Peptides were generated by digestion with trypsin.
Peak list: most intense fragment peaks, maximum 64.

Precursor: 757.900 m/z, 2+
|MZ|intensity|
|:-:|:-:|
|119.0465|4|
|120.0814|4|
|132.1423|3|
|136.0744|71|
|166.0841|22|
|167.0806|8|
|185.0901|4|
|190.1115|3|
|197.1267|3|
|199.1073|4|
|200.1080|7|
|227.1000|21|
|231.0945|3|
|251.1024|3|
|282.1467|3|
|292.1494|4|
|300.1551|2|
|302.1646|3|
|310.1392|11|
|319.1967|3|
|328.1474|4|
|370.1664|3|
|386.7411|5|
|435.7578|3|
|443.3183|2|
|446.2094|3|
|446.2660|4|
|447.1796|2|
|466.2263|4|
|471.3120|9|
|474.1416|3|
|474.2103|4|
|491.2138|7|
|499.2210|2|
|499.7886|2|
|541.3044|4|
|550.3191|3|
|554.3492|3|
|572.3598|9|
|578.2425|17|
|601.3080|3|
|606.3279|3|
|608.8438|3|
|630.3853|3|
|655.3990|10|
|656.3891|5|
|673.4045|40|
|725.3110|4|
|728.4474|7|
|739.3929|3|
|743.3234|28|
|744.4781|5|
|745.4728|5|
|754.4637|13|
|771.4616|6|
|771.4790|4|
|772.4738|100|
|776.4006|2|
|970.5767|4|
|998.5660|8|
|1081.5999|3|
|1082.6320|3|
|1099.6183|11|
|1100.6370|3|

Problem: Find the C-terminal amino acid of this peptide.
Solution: Phenylalanine (F)

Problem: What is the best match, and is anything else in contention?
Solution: (tmt)-GALTTVPETYSF, secure

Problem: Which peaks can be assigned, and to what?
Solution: {"y1 +F": 166.0841, "y6": 743.3234, "b3 +(tmt)-GAL": 471.3120, "b4 +T": 572.3598, "b5 +T": 673.4045, "b6 +V": 772.4738, "b8 +PE": 998.5660, "b9 +T": 1099.6183, "y4-H2O": 499.2210, "y6-H2O": 725.3110, "b4-H2O": 554.3492, "b5-H2O": 655.3990, "b6-H2O": 754.4637, "b9-H2O": 1081.5999, "a3": 443.3183, "a6": 744.4781, "a8": 970.5767, "int. VP": 197.1267, "int. PE-CO": 199.1073, "int. PE": 227.1000, "int. YS": 251.1024, "int. PET-H2O": 310.1392, "int. PET": 328.1474, "int. PETY": 491.2138, "int. PETYS": 578.2425, "immonium F": 120.0814, "immonium Y": 136.0744}

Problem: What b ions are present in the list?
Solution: b3, b4, b5, b6, b8 and b9.